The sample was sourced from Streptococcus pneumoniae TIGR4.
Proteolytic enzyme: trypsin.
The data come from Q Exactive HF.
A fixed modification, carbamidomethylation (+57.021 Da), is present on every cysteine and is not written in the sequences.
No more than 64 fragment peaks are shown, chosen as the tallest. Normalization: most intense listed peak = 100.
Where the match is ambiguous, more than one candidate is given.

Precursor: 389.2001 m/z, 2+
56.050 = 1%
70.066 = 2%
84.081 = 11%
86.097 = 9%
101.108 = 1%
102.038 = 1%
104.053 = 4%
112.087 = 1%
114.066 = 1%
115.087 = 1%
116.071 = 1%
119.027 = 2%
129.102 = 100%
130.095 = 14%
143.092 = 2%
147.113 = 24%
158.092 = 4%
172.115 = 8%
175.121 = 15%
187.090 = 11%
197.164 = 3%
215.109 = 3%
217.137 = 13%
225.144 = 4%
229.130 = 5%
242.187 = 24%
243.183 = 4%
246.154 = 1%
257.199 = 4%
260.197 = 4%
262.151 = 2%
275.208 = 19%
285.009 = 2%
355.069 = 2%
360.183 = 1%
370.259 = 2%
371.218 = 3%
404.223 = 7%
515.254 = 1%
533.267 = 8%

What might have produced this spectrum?
MIEGTAR (confidence 0.98)

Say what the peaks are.
175.121 y1, 217.137 a2, 86.097 Imm-L/I, 533.267 y5, 404.223 y4, 229.130 y2-17, 158.092 y1-17, 104.053 Imm-M, 246.154 y2, 515.254 y5-18, 112.087 Imm-R-17

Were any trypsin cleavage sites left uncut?
None were missed.